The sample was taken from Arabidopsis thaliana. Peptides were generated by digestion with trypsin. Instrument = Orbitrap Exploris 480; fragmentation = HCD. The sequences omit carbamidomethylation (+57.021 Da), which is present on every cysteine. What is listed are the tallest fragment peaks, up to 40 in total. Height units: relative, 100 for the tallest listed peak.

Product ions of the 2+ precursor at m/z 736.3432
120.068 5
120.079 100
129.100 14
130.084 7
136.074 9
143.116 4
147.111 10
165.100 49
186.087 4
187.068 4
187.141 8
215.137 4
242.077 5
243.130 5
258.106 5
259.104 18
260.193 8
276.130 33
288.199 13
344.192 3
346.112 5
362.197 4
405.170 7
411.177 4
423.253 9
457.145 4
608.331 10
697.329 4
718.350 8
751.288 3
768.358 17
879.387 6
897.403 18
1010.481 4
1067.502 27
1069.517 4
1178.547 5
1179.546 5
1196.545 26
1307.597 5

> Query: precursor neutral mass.
1470.672 Da, i.e. (m/z − 1.00728) × 2.

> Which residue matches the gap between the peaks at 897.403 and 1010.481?
The distance between the peaks is 113.078, which fits the residue mass of leucine or isoleucine (L/I), 113.084.

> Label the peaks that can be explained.
147.111 = y1 +K, 260.193 = y2 +L, 423.253 = y3 +Y, 608.331 = y6 +GGA, 768.358 = y7 +C, 897.403 = y8 +E, 1010.481 = y9 +L, 1067.502 = y10 +G, 1196.545 = y11 +E, 276.130 = b2 +FQ, 405.170 = b3 +E, 129.100 = y1-H2O, 130.084 = y1-NH3, 879.387 = y8-H2O, 259.104 = b2-NH3, 187.068 = internal-EG, 215.137 = internal-LE-CO, 243.130 = internal-LE, 258.106 = internal-QE, 346.112 = internal-CGGA, 120.079 = immonium F, 136.074 = immonium Y

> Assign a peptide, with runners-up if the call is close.
FQEGLECGGAYLK
P(correct): 90%

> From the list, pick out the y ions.
y1, y2, y3, y6, y7, y8, y9, y10 and y11.

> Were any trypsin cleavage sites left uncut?
None present.